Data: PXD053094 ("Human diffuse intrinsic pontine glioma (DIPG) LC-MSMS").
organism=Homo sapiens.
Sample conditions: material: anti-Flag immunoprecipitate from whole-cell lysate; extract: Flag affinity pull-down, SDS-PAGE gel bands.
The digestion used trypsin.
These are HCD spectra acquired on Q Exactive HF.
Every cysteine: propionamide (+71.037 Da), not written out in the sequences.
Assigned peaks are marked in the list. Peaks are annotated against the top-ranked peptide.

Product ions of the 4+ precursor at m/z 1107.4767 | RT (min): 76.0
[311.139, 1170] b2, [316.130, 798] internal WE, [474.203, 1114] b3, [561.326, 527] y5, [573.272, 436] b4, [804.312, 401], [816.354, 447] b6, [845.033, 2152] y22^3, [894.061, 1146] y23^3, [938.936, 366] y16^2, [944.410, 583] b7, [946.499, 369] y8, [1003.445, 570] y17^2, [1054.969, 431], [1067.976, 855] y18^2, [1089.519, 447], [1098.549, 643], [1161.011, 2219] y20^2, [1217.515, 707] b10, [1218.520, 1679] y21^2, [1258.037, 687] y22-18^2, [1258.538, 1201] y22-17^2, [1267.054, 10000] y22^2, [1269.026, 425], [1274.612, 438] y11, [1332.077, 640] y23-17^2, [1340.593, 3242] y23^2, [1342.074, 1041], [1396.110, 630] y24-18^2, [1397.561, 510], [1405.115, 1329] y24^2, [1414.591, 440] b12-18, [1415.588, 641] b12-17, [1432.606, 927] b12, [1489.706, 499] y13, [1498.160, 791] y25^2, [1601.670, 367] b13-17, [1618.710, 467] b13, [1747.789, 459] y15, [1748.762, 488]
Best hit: YFYVNEQSGESQWEFPDGEEEEEESQAQENRDETLAK (very strong)
Matched intensity: 90%
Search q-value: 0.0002
Organism: Homo sapiens
Observed mass: 4425.878 Da